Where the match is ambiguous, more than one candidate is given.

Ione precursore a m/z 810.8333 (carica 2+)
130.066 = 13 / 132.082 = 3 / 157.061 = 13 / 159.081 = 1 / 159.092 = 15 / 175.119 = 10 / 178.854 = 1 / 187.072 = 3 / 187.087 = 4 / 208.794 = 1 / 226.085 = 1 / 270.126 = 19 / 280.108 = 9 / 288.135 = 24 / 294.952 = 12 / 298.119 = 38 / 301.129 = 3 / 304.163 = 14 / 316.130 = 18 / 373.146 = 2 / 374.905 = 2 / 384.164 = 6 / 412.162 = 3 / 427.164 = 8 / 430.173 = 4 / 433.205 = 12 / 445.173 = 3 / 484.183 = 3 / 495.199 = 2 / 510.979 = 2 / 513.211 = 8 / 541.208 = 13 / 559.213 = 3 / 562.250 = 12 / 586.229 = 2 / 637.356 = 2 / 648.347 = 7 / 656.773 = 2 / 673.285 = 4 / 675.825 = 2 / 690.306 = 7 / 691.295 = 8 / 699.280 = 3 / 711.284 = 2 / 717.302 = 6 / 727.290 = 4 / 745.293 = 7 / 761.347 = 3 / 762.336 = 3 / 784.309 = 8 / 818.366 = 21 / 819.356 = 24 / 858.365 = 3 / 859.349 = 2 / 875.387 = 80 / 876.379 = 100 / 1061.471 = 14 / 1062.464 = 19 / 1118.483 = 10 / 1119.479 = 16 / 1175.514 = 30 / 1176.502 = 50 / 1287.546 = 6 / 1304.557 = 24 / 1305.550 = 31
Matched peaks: W immonium at 159.092 | y1 at 175.119 | EG internal at 187.072 | a2 at 288.135 | b2-H2O at 298.119 | GGW internal at 301.129 | y2 at 304.163 | b2 at 316.130 | b3-H2O at 427.164 | y8-NH3++ at 430.173 | y3 at 433.205 | b3 at 445.173 | b4-H2O at 484.183 | b5-H2O at 541.208 | b5 at 559.213 | y4 at 562.250 | y5-H2O at 673.285 | y5 at 691.295 | a6 at 717.302 | b6-H2O at 727.290 | b6 at 745.293 | y6 at 762.336 | b7-H2O at 784.309 | y7 at 819.356 | y8-H2O at 858.365 | b8 at 859.349 | y8 at 876.379 | y9 at 1062.464 | y10 at 1119.479 | y11 at 1176.502 | y12-H2O at 1287.546 | y12 at 1305.550
Possible peptides:
- EWEGGWGGAQ(deam)EEER 99%
Modifications: deamidation on Q10 | Chemical formula: C69H93N19O27 | Calculated monoisotopic mass: 1619.6488 Da | Intensity explained: 61% | Cleavages seen: 12 of 13 | Residues the ladder does not order: E1-W2

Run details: Sample source (organism): Homo sapiens. The digest was prepared with trypsin. Fragmentation technique: HCD.